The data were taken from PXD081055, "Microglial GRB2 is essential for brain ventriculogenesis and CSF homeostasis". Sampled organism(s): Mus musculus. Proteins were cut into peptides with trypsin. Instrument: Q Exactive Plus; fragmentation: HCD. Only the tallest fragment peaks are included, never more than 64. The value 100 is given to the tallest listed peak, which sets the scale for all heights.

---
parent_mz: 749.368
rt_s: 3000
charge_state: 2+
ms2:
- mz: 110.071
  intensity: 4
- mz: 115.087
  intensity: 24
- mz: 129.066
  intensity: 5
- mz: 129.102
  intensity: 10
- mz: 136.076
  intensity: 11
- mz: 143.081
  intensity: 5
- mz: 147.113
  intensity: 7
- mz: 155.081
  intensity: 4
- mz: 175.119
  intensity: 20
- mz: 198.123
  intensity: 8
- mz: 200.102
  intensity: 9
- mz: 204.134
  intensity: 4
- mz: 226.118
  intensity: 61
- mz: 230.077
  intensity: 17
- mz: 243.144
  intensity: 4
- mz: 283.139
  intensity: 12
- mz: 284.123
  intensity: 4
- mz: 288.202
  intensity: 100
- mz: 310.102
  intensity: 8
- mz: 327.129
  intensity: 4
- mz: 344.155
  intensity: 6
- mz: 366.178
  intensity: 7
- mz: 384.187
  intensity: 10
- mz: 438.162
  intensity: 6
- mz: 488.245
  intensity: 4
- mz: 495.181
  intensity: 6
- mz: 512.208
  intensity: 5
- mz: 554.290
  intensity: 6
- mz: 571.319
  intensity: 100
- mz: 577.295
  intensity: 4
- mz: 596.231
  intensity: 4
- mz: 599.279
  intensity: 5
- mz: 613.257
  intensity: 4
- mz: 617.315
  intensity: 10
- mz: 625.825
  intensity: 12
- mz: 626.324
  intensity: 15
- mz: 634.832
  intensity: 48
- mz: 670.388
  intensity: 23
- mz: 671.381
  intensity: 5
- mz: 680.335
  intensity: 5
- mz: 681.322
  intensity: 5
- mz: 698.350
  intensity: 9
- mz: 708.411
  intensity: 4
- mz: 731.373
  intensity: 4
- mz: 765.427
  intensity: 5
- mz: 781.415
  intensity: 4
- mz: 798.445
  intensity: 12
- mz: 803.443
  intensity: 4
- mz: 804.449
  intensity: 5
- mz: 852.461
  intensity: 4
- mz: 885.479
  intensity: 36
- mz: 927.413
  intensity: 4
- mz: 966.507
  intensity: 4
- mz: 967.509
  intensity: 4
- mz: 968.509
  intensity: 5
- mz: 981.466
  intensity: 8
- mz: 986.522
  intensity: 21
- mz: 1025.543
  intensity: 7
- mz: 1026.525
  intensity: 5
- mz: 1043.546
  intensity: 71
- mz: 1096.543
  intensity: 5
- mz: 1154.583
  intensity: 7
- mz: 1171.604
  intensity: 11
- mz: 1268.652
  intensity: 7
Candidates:
* DNPQGTSQVPADLR | near certain, 99%
Modifications: none | Calculated monoisotopic mass: 1496.7219 Da | Backbone bonds with an ion: 10 of 13 | Measured neutral mass: 1496.721 Da | Order not shown by the fragments: D1-N2, P10-D12
Peak annotations: 175.119 y1+; 288.202 y2+; 571.319 y5+; 670.388 y6+; 798.445 y7+; 885.479 y8+; 986.522 y9+; 1043.546 y10+; 1171.604 y11+; 1268.652 y12+; 634.832 y12++; 230.077 b2+; 327.129 b3+; 512.208 b5+; 613.257 b6+; 927.413 b9+; 554.290 y5-NH3+; 781.415 y7-NH3+; 968.509 y9-H2O+; 1025.543 y10-H2O+; 1026.525 y10-NH3+; 1154.583 y11-NH3+; 577.295 y11-H2O++; 625.825 y12-H2O++; 626.324 y12-NH3++; 310.102 b3-NH3+; 438.162 b4-NH3+; 495.181 b5-NH3+; 596.231 b6-NH3+; 198.123 PQ-CO internal; 226.118 PQ internal; 283.139 PQG internal; 284.123 PAD internal; 384.187 PQGT internal; 599.279 PQGTSQ internal